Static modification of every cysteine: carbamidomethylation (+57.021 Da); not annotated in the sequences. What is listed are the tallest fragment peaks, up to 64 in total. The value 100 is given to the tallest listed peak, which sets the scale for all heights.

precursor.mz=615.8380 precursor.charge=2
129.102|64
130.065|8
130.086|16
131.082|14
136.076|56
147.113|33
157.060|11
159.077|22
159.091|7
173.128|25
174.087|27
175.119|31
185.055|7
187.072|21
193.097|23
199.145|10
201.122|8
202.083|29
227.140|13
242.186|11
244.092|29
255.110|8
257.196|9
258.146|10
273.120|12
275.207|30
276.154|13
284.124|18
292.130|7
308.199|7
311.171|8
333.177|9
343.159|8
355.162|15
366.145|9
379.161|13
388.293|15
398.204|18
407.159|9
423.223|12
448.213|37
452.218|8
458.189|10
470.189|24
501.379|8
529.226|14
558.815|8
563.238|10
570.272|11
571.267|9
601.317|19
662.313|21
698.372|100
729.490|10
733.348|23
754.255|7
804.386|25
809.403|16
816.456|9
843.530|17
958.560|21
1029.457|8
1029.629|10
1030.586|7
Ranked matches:
1. NSADNIDIIKK | 0.99
Modified residues: none
Molecular formula: C52H91N15O19
Intensity explained: 30%
Bonds covered: 9 of 10
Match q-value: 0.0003
Measured neutral mass: 1229.661 Da
Peaks accounted for: 129.10 (y1-H2O); 130.09 (y1-NH3); 147.11 (y1); 174.09 (a2); 185.06 (b2-NH3); 202.08 (b2); 255.11 (b3-H2O); 257.20 (y2-H2O); 273.12 (b3); 275.21 (y2); 343.16 (int. DNI); 388.29 (y3); 458.19 (int. DNID); 501.38 (y4); 558.82 (y10^2+); 729.49 (y6); 843.53 (y7); 958.56 (y8)
Probably co-isolated: DAGYQPPLDEK (2+), giving 187.07 (b2); 244.09 (b3); 276.15 (y2); 407.16 (b4); 601.32 (y5); 698.37 (y6)

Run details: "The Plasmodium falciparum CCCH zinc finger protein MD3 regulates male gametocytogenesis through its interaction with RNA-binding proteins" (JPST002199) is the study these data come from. Sample conditions: organism: Plasmodium falciparum. Protein cleavage by trypsin. The peptide ions were fragmented by HCD.